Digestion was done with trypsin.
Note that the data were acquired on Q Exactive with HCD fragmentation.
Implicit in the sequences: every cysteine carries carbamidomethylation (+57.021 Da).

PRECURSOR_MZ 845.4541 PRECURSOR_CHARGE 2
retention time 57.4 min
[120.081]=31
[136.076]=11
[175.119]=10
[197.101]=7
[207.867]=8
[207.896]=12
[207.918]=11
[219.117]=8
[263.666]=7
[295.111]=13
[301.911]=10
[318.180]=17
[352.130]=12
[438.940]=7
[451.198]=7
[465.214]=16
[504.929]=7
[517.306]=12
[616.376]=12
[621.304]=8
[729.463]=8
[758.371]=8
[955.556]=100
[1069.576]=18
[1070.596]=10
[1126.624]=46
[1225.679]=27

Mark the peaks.
175.119 (y1); 517.306 (y5); 616.376 (y6); 729.463 (y7); 955.556 (y9); 1126.624 (y11); 1225.679 (y12); 318.180 (b3); 465.214 (b4); 621.304 (b6); 295.111 (internal FM[Oxidation]); 352.130 (internal GFM[Oxidation]); 451.198 (internal GFM[Oxidation]V); 120.081 (imm(F))

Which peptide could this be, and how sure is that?
* IGFM[Oxidation]VGNPELVSALAR [0.99]

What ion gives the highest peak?
m/z 955.556 is labelled y9, which refers to the last 9 residues (PELVSALAR), charge 1+.